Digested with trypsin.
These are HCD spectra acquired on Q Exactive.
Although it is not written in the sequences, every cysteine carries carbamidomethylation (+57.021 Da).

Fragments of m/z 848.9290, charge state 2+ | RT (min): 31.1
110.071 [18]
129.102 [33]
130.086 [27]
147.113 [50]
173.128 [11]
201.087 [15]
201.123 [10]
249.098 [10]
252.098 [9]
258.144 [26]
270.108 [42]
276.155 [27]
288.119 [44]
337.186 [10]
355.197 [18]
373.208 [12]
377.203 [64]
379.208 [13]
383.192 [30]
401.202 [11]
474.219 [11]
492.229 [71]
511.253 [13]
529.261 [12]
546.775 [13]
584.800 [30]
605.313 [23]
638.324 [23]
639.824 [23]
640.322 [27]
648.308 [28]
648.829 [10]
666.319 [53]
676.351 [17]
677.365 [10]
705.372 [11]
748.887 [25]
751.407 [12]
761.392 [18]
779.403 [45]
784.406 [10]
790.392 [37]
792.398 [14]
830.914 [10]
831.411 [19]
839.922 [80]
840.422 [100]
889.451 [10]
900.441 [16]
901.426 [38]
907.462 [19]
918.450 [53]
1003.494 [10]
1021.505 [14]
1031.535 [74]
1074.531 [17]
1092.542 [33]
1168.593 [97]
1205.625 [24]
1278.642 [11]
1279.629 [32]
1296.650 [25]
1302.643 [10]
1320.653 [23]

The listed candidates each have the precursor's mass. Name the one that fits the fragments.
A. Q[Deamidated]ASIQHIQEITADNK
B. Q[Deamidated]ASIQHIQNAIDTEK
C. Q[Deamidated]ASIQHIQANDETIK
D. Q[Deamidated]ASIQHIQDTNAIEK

The answer is B. The b and y ion matches total 18 for A, 29 for B, 21 for C and 19 for D.

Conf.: 0.99
Labelled peaks:
mz,ion
147.113,y1
276.155,y2
377.203,y3
492.229,y4
605.313,y5
676.351,y6
790.392,y7
918.450,y8
1031.535,y9
1168.593,y10
584.800,y10++
1296.650,y11
648.829,y11++
705.372,y12++
748.887,y13++
784.406,y14++
201.087,b2
288.119,b3
401.202,b4
529.261,b5
666.319,b6
779.403,b7
907.462,b8
1021.505,b9
511.253,b9++
1092.542,b10
546.775,b10++
1205.625,b11
1320.653,b12
129.102,y1-H2O
130.086,y1-NH3
258.144,y2-H2O
474.219,y4-H2O
900.441,y8-H2O
901.426,y8-NH3
1278.642,y11-H2O
1279.629,y11-NH3
639.824,y11-H2O++
640.322,y11-NH3++
270.108,b3-H2O
383.192,b4-H2O
648.308,b6-H2O
761.392,b7-H2O
889.451,b8-H2O
1003.494,b9-H2O
1074.531,b10-H2O
1302.643,b12-H2O
373.208,a4
638.324,a6
751.407,a7
839.922,prec-H2O++
840.422,prec-NH3++
173.128,int(SI-CO)
201.123,int(SI)
379.208,int(IQH)
110.071,imm H